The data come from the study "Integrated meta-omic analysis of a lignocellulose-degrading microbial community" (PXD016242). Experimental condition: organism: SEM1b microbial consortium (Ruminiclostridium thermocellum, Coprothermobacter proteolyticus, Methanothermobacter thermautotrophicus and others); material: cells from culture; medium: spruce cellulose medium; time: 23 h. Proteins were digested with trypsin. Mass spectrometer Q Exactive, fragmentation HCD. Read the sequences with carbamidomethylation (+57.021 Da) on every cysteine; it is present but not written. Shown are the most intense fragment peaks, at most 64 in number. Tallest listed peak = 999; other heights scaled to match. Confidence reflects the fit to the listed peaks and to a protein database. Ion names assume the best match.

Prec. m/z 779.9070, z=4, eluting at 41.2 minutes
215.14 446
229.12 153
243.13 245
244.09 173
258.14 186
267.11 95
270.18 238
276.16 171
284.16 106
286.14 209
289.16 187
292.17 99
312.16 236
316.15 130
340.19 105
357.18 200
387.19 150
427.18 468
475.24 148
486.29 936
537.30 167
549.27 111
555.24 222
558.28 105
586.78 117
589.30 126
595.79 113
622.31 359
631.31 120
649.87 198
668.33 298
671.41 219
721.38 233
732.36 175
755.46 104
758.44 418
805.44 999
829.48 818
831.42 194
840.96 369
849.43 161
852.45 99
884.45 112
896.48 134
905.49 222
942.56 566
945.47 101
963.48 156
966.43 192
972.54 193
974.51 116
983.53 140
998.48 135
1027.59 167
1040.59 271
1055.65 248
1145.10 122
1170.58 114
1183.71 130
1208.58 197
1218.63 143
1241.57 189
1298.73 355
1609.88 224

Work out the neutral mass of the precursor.
3115.599 Da, which is the difference m/z − 1.00728 multiplied by 4.

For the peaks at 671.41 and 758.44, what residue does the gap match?
Difference 87.03, in line with serine (S) (residue mass 87.03).

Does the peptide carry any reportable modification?
No modifications to list.

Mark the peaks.
276.16 is y2 +EK; 486.29 is y4 +PL; 671.41 is y6 +GK; 758.44 is y7 +S; 829.48 is y8 +A; 942.56 is y9 +I; 1055.65 is y10 +L; 1183.71 is y11 +Q; 1298.73 is y12 +D; 649.87 is y12++; 1609.88 is y15 +PDV; 805.44 is y15++; 537.30 is y15+++; 840.96 is y16++ +A; 905.49 is y17++ +E; 983.53 is y19++ +GV; 243.13 is b2 +EL; 849.43 is b7; 963.48 is b8 +N; 1208.58 is b11 +STG; 258.14 is y2-H2O; 896.48 is y17-H2O++; 631.31 is b5-H2O; 732.36 is b6-H2O; 831.42 is b7-H2O; 945.47 is b8-H2O; 595.79 is b11-H2O++; 215.14 is a2; 229.12 is int VE; 244.09 is int DQ; 286.14 is int GVE; 292.17 is int YK; 312.16 is int PDV; 316.15 is int DTV; 340.19 is int PLE; 357.18 is int DQL; 387.19 is int TGVE; 427.18 is int PDVD; 555.24 is int PDVDQ; 668.33 is int PDVDQL

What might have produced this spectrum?
ELYKDTVNSTGVEAPDVDQLIASGKPLEK 0.99

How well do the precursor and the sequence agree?
The expected m/z is 779.9054, making the error +2.1 ppm.

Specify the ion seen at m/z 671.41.
You are looking at y6 at m/z 671.41, which corresponds to the last 6 residues (GKPLEK), charge 1+.

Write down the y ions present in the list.
y2, y4, y6, y7, y8, y9, y10, y11, y12, y15, y16, y17 and y19.

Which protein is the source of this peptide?
thymidine phosphorylase (pdp, B5Y8P2, Coprothermobacter proteolyticus), residues 274 to 302.